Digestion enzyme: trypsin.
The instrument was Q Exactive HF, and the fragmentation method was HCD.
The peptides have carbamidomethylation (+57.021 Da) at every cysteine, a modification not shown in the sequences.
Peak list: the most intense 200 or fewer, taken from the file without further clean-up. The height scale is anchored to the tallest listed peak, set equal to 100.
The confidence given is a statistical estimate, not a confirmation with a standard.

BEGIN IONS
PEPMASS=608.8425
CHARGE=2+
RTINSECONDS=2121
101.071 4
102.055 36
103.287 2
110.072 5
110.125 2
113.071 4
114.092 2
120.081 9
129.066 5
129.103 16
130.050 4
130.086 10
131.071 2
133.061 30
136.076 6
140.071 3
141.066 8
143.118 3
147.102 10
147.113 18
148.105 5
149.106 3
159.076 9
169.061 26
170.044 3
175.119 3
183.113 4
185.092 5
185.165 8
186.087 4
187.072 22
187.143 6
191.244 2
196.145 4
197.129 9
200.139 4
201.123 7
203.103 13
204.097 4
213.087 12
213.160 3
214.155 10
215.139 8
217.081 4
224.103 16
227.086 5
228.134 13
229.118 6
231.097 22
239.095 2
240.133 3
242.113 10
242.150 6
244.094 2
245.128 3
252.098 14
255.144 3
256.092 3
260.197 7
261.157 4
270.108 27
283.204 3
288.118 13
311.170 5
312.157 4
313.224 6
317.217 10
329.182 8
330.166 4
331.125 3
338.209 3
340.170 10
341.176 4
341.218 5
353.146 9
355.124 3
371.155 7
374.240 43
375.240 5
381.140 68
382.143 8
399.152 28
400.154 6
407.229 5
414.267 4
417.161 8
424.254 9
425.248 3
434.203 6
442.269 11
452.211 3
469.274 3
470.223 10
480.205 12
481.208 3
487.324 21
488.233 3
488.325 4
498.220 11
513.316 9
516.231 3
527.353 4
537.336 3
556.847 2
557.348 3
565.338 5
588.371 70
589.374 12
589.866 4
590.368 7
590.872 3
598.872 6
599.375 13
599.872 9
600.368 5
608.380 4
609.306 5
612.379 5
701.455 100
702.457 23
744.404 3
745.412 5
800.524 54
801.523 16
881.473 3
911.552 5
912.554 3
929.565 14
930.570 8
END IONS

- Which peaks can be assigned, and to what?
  {"147.11": "y1 +K", "260.20": "y2 +I", "317.22": "y3 +G", "374.24": "y4 +G", "487.32": "y5 +I", "588.37": "y6 +T", "701.46": "y7 +I", "800.52": "y8 +V", "929.57": "y9 +E", "187.07": "b2 +EG", "288.12": "b3 +T", "417.16": "b4 +E", "516.23": "b5 +V", "129.10": "y1-H2O", "130.09": "y1-NH3", "911.55": "y9-H2O", "169.06": "b2-H2O", "270.11": "b3-H2O", "399.15": "b4-H2O", "498.22": "b5-H2O", "102.06": "a1", "159.08": "a2", "488.23": "a5", "185.17": "int(VI-CO)", "187.14": "int(IT-CO)", "197.13": "int(IT-H2O)", "201.12": "int(EV-CO)", "203.10": "int(TE-CO)", "213.09": "int(TE-H2O)", "213.16": "int(VI)", "215.14": "int(IT)", "228.13": "int(IGG)", "229.12": "int(EV)", "231.10": "int(TE)", "312.16": "int(TEV-H2O)", "329.18": "int(TIGG)", "330.17": "int(TEV)", "341.22": "int(IGGI)", "375.24": "y4 isotope", "400.15": "b4-H2O isotope", "488.33": "y5 isotope", "589.37": "y6 isotope", "702.46": "y7 isotope", "801.52": "y8 isotope", "912.55": "y9-H2O isotope", "930.57": "y9 isotope"}

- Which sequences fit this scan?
  EGTEVITIGGIK
Confidence: secure